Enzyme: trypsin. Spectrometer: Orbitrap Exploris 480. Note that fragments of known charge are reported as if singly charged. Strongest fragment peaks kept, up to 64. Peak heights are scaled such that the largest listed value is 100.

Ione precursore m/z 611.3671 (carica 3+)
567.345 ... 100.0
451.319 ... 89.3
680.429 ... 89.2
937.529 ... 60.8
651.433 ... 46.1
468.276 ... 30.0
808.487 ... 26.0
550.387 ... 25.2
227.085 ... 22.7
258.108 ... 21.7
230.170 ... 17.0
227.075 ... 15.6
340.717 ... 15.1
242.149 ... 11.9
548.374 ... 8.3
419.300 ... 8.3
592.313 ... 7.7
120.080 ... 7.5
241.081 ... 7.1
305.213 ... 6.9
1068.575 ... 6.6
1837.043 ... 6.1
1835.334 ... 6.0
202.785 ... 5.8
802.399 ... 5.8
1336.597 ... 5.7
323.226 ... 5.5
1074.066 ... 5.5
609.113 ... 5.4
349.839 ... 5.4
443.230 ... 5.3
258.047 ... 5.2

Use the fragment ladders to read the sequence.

Precursor record: m/z 611.3671 | charge 3+ | neutral mass 1831.079 Da.

With water plus a proton (19.018) as the starting point, the y ladder from the C-terminus reads:
y1 451.319: +432.301 = K(+304.21)
y2 550.387: +99.068 = V
y3 651.433: +101.046 = T
How far from the last y ion to MH+? 1180.65 = a stretch of undetermined residues

b ladder as read from the N-terminus, with a proton (1.007) as the base:
b1 468.276: +467.269 = Y with the terminal +304.21
b2 567.345: +99.069 = V
b3 680.429: +113.084 = L/I
b4 808.487: +128.058 = Q
b5 937.529: +129.042 = E
b6 1068.575: +131.046 = M

The complement of y 651.433 lies 113.09 from b 1068.575: L/I

The assignment is (+304.21)-YVLQEMLTVK(+304.21), and calculation gives its mass as 1831.077 Da. Caveat: nothing in these steps tells L from I.

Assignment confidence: 0.99
Fragment ions:
b2+: 567.345
y1+: 451.319
b3+: 680.429
b5+: 937.529
y3+: 651.433
b1+: 468.276
b4+: 808.487
y2+: 550.387
QE internal: 258.108
LQ internal: 242.149
cleaved tag: 305.213
b6+: 1068.575